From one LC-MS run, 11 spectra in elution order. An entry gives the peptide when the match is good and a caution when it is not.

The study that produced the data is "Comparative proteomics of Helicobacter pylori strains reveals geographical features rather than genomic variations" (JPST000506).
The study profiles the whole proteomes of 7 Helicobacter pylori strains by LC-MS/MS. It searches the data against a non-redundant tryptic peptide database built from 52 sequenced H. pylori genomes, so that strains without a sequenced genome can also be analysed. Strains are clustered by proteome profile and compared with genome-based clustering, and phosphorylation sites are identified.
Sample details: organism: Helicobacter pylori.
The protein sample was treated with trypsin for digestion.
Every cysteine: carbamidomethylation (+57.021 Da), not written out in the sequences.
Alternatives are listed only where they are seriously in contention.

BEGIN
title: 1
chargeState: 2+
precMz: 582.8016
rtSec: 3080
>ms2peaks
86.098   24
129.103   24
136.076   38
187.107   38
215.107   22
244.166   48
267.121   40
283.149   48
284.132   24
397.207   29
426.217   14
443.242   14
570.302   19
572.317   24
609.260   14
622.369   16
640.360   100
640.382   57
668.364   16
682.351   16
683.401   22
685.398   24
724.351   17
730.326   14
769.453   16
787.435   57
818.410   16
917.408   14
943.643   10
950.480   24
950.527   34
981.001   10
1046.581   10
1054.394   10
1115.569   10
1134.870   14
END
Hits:
* DVYFPADLPK (90%)
Modifications: none | Precursor mass error: +2.0 ppm | Matched intensity: 47% | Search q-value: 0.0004
Peak labels:
- 86.098: Imm-L/I
- 129.103: y1-H2O
- 136.076: Imm-Y
- 187.107: a2
- 215.107: b2
- 244.166: y2
- 397.207: internal PADL
- 622.369: y6-H2O
- 640.360: y6
- 769.453: y7-H2O
- 787.435: y7
- 950.480: y8

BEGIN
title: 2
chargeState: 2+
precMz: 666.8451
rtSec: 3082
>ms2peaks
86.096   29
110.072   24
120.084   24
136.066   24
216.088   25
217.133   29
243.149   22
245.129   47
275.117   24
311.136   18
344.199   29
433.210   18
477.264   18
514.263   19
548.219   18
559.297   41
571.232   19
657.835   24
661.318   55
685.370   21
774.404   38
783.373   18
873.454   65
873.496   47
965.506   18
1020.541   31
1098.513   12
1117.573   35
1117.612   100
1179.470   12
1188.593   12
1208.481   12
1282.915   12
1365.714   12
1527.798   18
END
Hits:
* NTPFVLLDGDNK (99%)
Modifications: none | Precursor mass error: +2.6 ppm | Matched intensity: 42% | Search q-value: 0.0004
Peak labels:
- 86.096: Imm-L/I
- 243.149: y2-H2O
- 344.199: internal PFV
- 433.210: y4
- 548.219: y5
- 559.297: b5
- 657.835: p-H2O++
- 661.318: y6
- 774.404: y7
- 873.454: y8
- 1020.541: y9
- 1117.573: y10

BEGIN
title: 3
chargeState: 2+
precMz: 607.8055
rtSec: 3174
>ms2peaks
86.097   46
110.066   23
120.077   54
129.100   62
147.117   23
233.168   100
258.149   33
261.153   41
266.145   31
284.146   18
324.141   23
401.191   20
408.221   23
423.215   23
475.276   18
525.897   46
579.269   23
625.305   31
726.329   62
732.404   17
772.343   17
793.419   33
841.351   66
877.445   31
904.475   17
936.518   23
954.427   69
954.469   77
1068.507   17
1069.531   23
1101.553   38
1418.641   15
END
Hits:
* LFLDTSDFEK (99%)
Modifications: none | Precursor mass error: +8.0 ppm | Matched intensity: 53% | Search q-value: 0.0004 | Species: Helicobacter pylori
Peak labels:
- 86.097: Imm-L/I
- 129.100: y1-H2O
- 147.117: y1
- 233.168: a2
- 258.149: y2-H2O
- 261.153: b2
- 423.215: y3
- 625.305: y5
- 726.329: y6
- 841.351: y7
- 954.427: y8
- 1068.507: b9
- 1101.553: y9

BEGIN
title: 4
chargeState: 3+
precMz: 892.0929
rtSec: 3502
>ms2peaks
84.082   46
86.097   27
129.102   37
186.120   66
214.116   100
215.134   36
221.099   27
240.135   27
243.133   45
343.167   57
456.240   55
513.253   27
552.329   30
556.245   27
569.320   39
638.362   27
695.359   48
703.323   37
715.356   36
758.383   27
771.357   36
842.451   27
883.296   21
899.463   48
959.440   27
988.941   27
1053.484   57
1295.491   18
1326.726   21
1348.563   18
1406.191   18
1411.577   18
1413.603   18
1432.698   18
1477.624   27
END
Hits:
* NVELIELEKEEECCGFGGTFSVK (99%)
Modifications: only the fixed ones | Precursor mass error: +10.0 ppm | Matched intensity: 63% | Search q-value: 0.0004
Peak labels:
- 84.082: Imm-K-NH3
- 86.097: Imm-L/I
- 129.102: y1-H2O
- 186.120: a2
- 214.116: b2
- 243.133: internal EL
- 343.167: b3
- 456.240: b4
- 569.320: b5
- 638.362: y6
- 695.359: y7
- 842.451: y8
- 899.463: y9
- 988.941: y17++
- 1053.484: y18++
- 1326.726: b11
- 1348.563: y12
- 1477.624: y13

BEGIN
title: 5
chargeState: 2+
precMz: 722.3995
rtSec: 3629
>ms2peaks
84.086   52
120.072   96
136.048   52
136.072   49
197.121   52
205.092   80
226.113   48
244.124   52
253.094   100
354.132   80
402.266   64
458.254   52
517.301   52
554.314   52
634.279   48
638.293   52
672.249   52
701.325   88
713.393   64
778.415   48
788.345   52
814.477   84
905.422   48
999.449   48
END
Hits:
* DHTLYALIDGVVK (99%)
Modifications: none | Precursor mass error: +5.2 ppm | Matched intensity: 40% | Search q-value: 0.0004 | Species: Helicobacter pylori
Peak labels:
- 136.072: Imm-Y
- 253.094: b2
- 354.132: b3
- 402.266: y4
- 517.301: y5
- 701.325: b6
- 713.393: p-H2O++
- 814.477: y8

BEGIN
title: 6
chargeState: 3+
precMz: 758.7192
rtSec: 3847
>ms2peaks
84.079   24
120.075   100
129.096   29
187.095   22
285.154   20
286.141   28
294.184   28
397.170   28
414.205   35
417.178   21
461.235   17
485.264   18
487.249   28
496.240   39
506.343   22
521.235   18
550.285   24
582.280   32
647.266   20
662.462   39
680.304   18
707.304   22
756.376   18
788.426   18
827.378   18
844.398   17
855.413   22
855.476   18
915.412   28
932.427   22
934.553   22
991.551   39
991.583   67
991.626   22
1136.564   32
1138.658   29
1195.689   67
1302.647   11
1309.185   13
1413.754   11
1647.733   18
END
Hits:
* QVDAVMSNSFGFGGTNGVVIFK (90%)
Modifications: none | Precursor mass error: +9.1 ppm | Matched intensity: 39% | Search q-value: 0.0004
Peak labels:
- 286.141: internal VDA
- 294.184: y2
- 397.170: b4-NH3
- 414.205: b4
- 496.240: b5-NH3
- 506.343: y4
- 827.378: b8-H2O
- 915.412: b9-NH3
- 932.427: b9
- 934.553: y9
- 991.551: y10
- 1136.564: b11
- 1138.658: y11
- 1195.689: y12

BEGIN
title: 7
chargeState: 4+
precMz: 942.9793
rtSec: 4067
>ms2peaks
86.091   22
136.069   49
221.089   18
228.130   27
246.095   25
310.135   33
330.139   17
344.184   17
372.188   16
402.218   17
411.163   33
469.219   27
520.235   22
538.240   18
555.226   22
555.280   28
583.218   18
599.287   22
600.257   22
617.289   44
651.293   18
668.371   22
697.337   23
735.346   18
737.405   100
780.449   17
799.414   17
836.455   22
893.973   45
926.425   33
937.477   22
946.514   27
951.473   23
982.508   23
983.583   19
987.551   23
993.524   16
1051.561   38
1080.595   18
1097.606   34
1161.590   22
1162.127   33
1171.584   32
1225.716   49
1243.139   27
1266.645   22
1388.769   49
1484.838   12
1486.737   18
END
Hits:
* NMSGNLPETINIYGYEVSGNVQYKNFVGTFSVAR (90%)
Modifications: none | Precursor mass error: +16.6 ppm | Matched intensity: 56% | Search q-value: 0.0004
Peak labels:
- 246.095: b2
- 344.184: internal ETI
- 599.287: b6-H2O
- 600.257: b6-NH3
- 617.289: b6
- 668.371: internal PETINI
- 697.337: b7-NH3
- 737.405: y7
- 799.414: y14-H2O++
- 836.455: y8
- 893.973: y16++
- 926.425: b9-H2O
- 937.477: y17++
- 983.583: y9
- 1051.561: y19++
- 1080.595: y10-NH3
- 1097.606: y10
- 1161.590: y21++
- 1171.584: b11
- 1225.716: y11
- 1243.139: y22++
- 1266.645: b12-H2O
- 1388.769: y12
- 1486.737: b14-H2O

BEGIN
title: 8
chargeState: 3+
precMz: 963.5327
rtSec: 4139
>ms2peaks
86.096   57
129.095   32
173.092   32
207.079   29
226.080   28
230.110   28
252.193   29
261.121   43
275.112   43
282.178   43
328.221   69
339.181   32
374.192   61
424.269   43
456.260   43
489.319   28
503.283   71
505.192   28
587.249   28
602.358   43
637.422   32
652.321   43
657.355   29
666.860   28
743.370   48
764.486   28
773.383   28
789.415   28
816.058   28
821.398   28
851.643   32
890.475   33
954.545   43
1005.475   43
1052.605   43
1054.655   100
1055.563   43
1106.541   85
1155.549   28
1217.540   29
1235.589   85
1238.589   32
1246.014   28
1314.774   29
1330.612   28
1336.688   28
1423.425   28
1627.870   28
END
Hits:
* VVTLIGKDEVPYLILETDCQVGDIAK (90%)
Modifications: only the fixed ones | Precursor mass error: +17.6 ppm | Matched intensity: 37% | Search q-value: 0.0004
Peak labels:
- 86.096: Imm-L/I
- 282.178: b3-H2O
- 503.283: y5
- 602.358: y6
- 890.475: y8
- 1005.475: y9
- 1054.655: b10
- 1106.541: y10
- 1217.540: y11-H2O
- 1235.589: y11
- 1238.589: y22++
- 1314.774: b12
- 1330.612: y12-H2O
- 1336.688: y24-H2O++

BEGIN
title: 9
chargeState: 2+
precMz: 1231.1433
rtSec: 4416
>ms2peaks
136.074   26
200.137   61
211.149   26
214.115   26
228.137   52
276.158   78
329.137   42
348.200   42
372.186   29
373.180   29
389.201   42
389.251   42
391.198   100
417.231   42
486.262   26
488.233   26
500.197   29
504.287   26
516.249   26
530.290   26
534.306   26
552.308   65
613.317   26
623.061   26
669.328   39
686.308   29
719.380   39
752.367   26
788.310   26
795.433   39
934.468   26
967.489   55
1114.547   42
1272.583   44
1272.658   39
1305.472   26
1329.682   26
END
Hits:
* NLYLAAETEALSAFGDGSVYLEK (90%)
Modifications: none | Precursor mass error: +26.8 ppm | Matched intensity: 51% | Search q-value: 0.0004
Peak labels:
- 136.074: Imm-Y
- 200.137: a2
- 228.137: b2
- 276.158: y2
- 348.200: internal YLA
- 373.180: internal AAET
- 389.251: y3
- 391.198: b3
- 504.287: b4
- 534.306: y4-H2O
- 552.308: y4
- 795.433: y7
- 967.489: y9
- 1114.547: y10
- 1329.682: b13-H2O

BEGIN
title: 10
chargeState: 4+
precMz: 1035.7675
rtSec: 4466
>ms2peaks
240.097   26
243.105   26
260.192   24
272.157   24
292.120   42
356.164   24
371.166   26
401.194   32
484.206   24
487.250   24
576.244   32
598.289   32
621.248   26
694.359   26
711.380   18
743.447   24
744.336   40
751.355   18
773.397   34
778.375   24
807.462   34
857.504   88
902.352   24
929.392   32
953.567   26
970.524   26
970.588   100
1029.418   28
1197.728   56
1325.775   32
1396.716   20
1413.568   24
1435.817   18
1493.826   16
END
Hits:
* NGASGTSDATGQNGQTYSQSAIQYLQGQQNILNNAANLLK at M+1 (35%)
* NGSSGASGATGSDGQTYSTQAIQYLQRQQNILNNAANLLK (25%)
Peak labels, assuming the first:
- 243.105: b3
- 260.192: y2
- 743.447: y7
- 857.504: y8
- 902.352: b11-NH3
- 953.567: y9-NH3
- 970.588: y9
- 1029.418: b12-H2O
- 1197.728: y11
- 1325.775: y12
- 1493.826: y14-NH3

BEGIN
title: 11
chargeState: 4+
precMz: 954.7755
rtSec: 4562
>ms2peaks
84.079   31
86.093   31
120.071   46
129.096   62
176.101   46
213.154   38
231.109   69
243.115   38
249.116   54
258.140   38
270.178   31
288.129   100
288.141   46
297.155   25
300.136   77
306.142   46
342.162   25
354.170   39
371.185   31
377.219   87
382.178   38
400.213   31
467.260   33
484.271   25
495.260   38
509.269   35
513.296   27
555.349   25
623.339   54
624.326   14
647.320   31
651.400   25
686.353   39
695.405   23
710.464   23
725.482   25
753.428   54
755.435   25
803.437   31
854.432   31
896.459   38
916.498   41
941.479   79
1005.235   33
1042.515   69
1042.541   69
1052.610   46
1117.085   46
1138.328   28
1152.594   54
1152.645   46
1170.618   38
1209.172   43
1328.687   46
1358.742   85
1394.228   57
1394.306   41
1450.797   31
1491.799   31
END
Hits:
* FTGVGGQGVLLAGEILAEAKIVSGGYGTKTSTYTSQVR (90%)
Modifications: none | Precursor mass error: +16.3 ppm | Matched intensity: 52% | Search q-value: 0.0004
Peak labels:
- 84.079: Imm-K-NH3
- 86.093: Imm-L/I
- 231.109: b2-H2O
- 243.115: internal GGQ
- 249.116: b2
- 270.178: internal GVL
- 288.129: b3-H2O
- 300.136: internal GGQG
- 306.142: b3
- 647.320: b7
- 686.353: b8-H2O
- 803.437: b9
- 854.432: y7
- 896.459: y17++
- 916.498: b10
- 941.479: y8
- 1005.235: y29+++
- 1042.515: y9
- 1117.085: y21++
- 1152.594: y22++
- 1170.618: y10
- 1209.172: y23++
- 1328.687: y12
- 1358.742: y26++
- 1394.228: y27++
- 1450.797: y28++
- 1491.799: y13